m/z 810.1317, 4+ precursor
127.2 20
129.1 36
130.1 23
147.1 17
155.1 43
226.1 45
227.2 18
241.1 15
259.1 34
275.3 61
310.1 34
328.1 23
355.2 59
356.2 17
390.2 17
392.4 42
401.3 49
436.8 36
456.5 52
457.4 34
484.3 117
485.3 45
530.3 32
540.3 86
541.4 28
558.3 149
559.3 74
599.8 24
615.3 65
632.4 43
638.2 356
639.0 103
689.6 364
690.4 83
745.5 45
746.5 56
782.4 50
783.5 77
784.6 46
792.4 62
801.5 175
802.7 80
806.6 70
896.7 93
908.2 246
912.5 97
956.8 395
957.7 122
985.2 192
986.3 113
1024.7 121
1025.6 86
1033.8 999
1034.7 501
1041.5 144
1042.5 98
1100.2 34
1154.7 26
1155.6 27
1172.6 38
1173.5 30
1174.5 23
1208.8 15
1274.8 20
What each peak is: y20++ 1033.8 | y18++ 956.8 | y20+++ 689.6 | y18+++ 638.2 | y17++ 908.2 | y19++ 985.2 | y7 801.5 | b5 558.3 | b9 1041.5 | y20-H2O++ 1024.7 | b9 isotope 1042.5 | b8 912.5 | b5-H2O 540.3 | y7 isotope 802.7 | b5 isotope 559.3 | y2 275.3 | y7++ 401.3 | b10 1172.6 | y8++ 436.8 | b10 isotope 1173.5 | b5-H2O isotope 541.4 | y12 1274.8
Likeliest peptide: MPETVPQEEMPGPPLNSESGEEAPTGRDKK
Assignment confidence: 99%
Modified residues: none
Matched intensity: 61%
Bond coverage: 11 of 29
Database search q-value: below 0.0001
Protein: DNA-directed RNA polymerase I subunit RPA34 (POLR1G, O15446)
Position in protein: 472-501

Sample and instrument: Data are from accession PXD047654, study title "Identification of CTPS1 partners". The sample under study is from Homo sapiens. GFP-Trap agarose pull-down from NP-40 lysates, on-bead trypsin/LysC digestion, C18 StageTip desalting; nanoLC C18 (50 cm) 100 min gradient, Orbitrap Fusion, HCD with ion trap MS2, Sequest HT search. Sample conditions: strain: HEK293T; material: cells; extract: GFP-Trap immunoprecipitate, on-bead tryptic digest. Proteins were digested with trypsin. Instrument and fragmentation method: Orbitrap Fusion, HCD. Fragment m/z values are accurate only to about 0.5.